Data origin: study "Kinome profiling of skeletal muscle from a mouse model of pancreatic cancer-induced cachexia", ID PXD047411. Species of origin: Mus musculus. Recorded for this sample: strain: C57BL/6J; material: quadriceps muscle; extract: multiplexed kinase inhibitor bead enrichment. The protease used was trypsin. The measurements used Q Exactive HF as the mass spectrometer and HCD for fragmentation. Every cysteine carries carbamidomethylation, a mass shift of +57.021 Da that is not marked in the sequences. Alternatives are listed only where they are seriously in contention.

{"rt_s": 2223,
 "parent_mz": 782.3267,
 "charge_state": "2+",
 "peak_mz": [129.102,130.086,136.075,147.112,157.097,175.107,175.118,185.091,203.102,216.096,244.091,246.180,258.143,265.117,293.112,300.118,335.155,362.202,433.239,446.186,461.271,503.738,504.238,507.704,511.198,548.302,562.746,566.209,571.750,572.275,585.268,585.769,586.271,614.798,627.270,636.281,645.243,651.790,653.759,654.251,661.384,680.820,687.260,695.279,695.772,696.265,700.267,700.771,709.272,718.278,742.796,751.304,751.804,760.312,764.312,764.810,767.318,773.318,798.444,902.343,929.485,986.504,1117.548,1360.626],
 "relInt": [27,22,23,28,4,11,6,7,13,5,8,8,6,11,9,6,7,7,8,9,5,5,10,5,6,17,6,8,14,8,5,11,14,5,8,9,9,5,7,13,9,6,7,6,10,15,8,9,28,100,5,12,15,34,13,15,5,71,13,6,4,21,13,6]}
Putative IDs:
1. YEETQAELEASQK plus a calcium ion in place of two protons (+37.947 Da), site not determined: toss-up
Peaks accounted for: 773.318 -> prec-H2O^2, 147.112 -> y1, 129.102 -> y1-H2O, 136.075 -> immonium Y, 130.086 -> y1-NH3, 571.750 -> y10^2, 265.117 -> a2, 293.112 -> b2, 433.239 -> y4, 627.270 -> y11-H2O^2, 362.202 -> y3, 258.143 -> y2-NH3, 562.746 -> y10-H2O^2